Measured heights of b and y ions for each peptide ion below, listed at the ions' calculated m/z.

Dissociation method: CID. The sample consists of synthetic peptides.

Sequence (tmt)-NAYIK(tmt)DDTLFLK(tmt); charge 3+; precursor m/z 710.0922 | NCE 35
mz=344.21 int=50 "b1" | mz=376.28 int=100 "y1" | mz=415.25 int=40 "b2" |
mz=489.36 int=90 "y2" | mz=524.83 int=50 "b5²⁺" | mz=578.31 int=60 "b3" |
mz=582.34 int=430 "b6²⁺" | mz=636.43 int=150 "y3" | mz=639.86 int=1000 "b7²⁺" |
mz=690.38 int=110 "b8²⁺" | mz=691.40 int=60 "b4" | mz=719.44 int=40 "y8²⁺" |
mz=746.92 int=100 "b9²⁺" | mz=749.51 int=60 "y4" | mz=775.98 int=40 "y9²⁺" |
mz=820.46 int=160 "b10²⁺" | mz=850.56 int=400 "y5" | mz=857.51 int=60 "y10²⁺" |
mz=877.00 int=90 "b11²⁺" | mz=893.03 int=60 "y11²⁺" | mz=965.59 int=160 "y6" |
mz=1080.61 int=30 "y7" | mz=1163.68 int=10 "b6" | mz=1278.71 int=10 "b7"

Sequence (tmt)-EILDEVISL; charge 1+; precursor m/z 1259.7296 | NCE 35
mz=359.21 int=20 "b1" | mz=472.30 int=70 "b2" | mz=585.38 int=100 "b3" |
mz=700.41 int=610 "b4" | mz=829.45 int=710 "b5" | mz=928.52 int=1000 "b6" |
mz=1041.60 int=970 "b7" | mz=1128.64 int=440 "b8"

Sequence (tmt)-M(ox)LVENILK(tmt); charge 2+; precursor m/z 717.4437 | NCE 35
mz=358.75 int=40 "y4²⁺" | mz=376.28 int=1000 "y1" | mz=377.21 int=610 "b1" |
mz=472.80 int=50 "y6²⁺" | mz=489.36 int=930 "y2" | mz=490.29 int=490 "b2" |
mz=589.36 int=410 "b3" | mz=602.44 int=340 "y3" | mz=832.44 int=330 "b5" |
mz=845.53 int=760 "y5" | mz=944.60 int=490 "y6" | mz=945.53 int=660 "b6" |
mz=1057.68 int=560 "y7" | mz=1058.61 int=810 "b7"

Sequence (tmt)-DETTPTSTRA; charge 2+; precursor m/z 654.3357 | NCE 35
mz=345.20 int=260 "b1" | mz=347.20 int=20 "y3" | mz=417.72 int=10 "y8²⁺" |
mz=434.24 int=20 "y4" | mz=474.24 int=190 "b2" | mz=535.28 int=10 "y5" |
mz=575.29 int=110 "b3" | mz=609.81 int=250 "b9²⁺" | mz=632.34 int=1000 "y6" |
mz=676.34 int=310 "b4" | mz=733.38 int=80 "y7" | mz=834.43 int=240 "y8" |
mz=874.44 int=140 "b6" | mz=961.47 int=60 "b7" | mz=963.47 int=280 "y9" |
mz=1062.52 int=40 "b8"

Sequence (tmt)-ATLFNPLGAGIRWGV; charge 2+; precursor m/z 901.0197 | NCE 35
mz=301.21 int=100 "b1" | mz=402.26 int=210 "b2" | mz=513.30 int=20 "y10²⁺" |
mz=515.34 int=300 "b3" | mz=517.29 int=60 "y4" | mz=630.37 int=30 "y5" |
mz=662.41 int=340 "b4" | mz=687.39 int=150 "y6" | mz=720.93 int=370 "b12²⁺" |
mz=758.43 int=130 "y7" | mz=776.45 int=760 "b5" | mz=813.97 int=80 "b13²⁺" |
mz=815.45 int=300 "y8" | mz=842.48 int=190 "b14²⁺" | mz=873.50 int=80 "b6" |
mz=928.54 int=70 "y9" | mz=986.59 int=180 "b7" | mz=1025.59 int=1000 "y10" |
mz=1043.61 int=140 "b8" | mz=1114.65 int=170 "b9" | mz=1139.63 int=540 "y11" |
mz=1171.67 int=110 "b10" | mz=1284.75 int=100 "b11" | mz=1286.70 int=480 "y12" |
mz=1399.78 int=210 "y13" | mz=1500.83 int=320 "y14" | mz=1626.93 int=20 "b13"

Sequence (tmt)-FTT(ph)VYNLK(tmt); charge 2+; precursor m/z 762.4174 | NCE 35
mz=376.28 int=240 "y1" | mz=377.24 int=170 "b1" | mz=478.29 int=110 "b2" |
mz=489.36 int=170 "y2" | mz=574.30 int=50 "y7²⁺" | mz=603.40 int=260 "y3" |
mz=659.30 int=100 "b3" | mz=766.47 int=230 "y4" | mz=865.53 int=1000 "y5" |
mz=921.43 int=120 "b5" | mz=1035.47 int=90 "b6" | mz=1046.55 int=30 "y6" |
mz=1147.60 int=50 "y7" | mz=1148.56 int=120 "b7"

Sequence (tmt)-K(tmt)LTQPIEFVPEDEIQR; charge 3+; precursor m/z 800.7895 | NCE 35
mz=294.22 int=10 "b1²⁺" | mz=350.76 int=20 "b2²⁺" | mz=401.28 int=70 "b3²⁺" |
mz=416.26 int=40 "y3" | mz=443.72 int=100 "y7²⁺" | mz=465.31 int=330 "b4²⁺" |
mz=493.25 int=10 "y8²⁺" | mz=513.84 int=60 "b5²⁺" | mz=545.30 int=160 "y4" |
mz=570.38 int=300 "b6²⁺" | mz=587.43 int=40 "b1" | mz=634.90 int=480 "b7²⁺" |
mz=660.33 int=80 "y5" | mz=700.51 int=40 "b2" | mz=708.44 int=1000 "b8²⁺" |
mz=736.38 int=30 "y12²⁺" | mz=757.97 int=490 "b9²⁺" | mz=789.37 int=40 "y6" |
mz=871.02 int=20 "b11²⁺" | mz=886.43 int=990 "y7" | mz=928.53 int=140 "b12²⁺" |
mz=929.62 int=200 "b4" | mz=985.49 int=130 "y8" | mz=993.05 int=50 "b13²⁺" |
mz=1049.60 int=10 "b14²⁺" | mz=1113.62 int=40 "b15²⁺" | mz=1132.56 int=160 "y9" |
mz=1139.76 int=20 "b6" | mz=1261.61 int=130 "y10" | mz=1268.80 int=20 "b7" |
mz=1374.69 int=20 "y11" | mz=1415.87 int=20 "b8" | mz=1471.74 int=90 "y12" |
mz=1514.93 int=40 "b9"

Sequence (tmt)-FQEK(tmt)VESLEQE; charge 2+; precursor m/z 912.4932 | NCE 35
mz=377.24 int=40 "b1" | mz=505.30 int=40 "b2" | mz=545.84 int=110 "b5²⁺" |
mz=610.36 int=440 "b6²⁺" | mz=634.34 int=70 "b3" | mz=653.87 int=330 "b7²⁺" |
mz=710.42 int=320 "b8²⁺" | mz=734.32 int=10 "y6" | mz=774.94 int=1000 "b9²⁺" |
mz=833.39 int=10 "y7" | mz=838.97 int=800 "b10²⁺" | mz=991.60 int=60 "b4" |
mz=1090.67 int=60 "b5" | mz=1190.65 int=60 "y8" | mz=1219.71 int=70 "b6" |
mz=1306.74 int=20 "b7" | mz=1319.69 int=30 "y9" | mz=1419.82 int=30 "b8" |
mz=1447.75 int=30 "y10" | mz=1548.87 int=40 "b9"